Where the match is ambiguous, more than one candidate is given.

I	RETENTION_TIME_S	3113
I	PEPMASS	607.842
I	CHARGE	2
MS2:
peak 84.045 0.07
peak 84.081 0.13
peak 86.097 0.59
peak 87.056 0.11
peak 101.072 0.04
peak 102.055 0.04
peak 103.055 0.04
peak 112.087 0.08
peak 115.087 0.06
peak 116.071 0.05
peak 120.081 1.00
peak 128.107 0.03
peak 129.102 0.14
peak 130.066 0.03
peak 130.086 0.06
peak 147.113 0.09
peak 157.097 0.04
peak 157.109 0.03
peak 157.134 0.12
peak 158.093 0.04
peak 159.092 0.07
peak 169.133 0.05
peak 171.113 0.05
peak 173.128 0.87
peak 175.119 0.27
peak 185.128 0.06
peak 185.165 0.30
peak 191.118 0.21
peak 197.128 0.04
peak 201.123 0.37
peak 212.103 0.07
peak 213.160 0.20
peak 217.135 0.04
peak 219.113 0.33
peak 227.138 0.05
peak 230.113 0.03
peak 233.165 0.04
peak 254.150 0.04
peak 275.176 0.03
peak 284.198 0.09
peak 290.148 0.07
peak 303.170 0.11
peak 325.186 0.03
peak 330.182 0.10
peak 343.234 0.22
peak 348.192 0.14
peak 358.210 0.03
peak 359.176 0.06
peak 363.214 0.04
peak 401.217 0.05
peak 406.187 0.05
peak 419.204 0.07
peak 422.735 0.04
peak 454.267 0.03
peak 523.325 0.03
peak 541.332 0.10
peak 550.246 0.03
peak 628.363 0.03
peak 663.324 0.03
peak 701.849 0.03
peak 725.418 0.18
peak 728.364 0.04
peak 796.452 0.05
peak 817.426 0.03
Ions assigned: y1 +K = 147.113, y3 +PV = 343.234, y5 +PT = 541.332, y6 +S = 628.363, y7 +P = 725.418, y7^2+ = 363.214, y8 +A = 796.452, b2 +SL = 201.123, b3 +F = 348.192, y1-H2O = 129.102, y1-NH3 = 130.086, y5-H2O = 523.325, b3-H2O = 330.182, b4-H2O = 401.217, a2 = 173.128, int PV-CO = 169.133, int FA-CO = 191.118, int PV = 197.128, int FA = 219.113, int FAA = 290.148, immonium K-NH3 = 84.081, immonium L/I = 86.097, immonium F = 120.081
Match: SLFAAPSPTPVK (very strong, 99%)
Elemental formula: C57H91N13O16
Matched intensity: 65%
Bonds covered: 8 of 11
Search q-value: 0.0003
Protein: 4-hydroxy-tetrahydrodipicolinate synthase (dapA, A0A0B6APH5)
Measured neutral mass: 1213.669 Da
Residues the ladder does not order: S1-L2, P8-T9, P10-V11

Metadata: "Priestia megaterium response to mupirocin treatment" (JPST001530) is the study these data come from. Sampled organism(s): Priestia megaterium NBRC 15308 = ATCC 14581. Proteomic analysis of Priestia megaterium cells on a Q Exactive mass spectrometer. Digestion of the proteins employed trypsin. MS used: Q Exactive.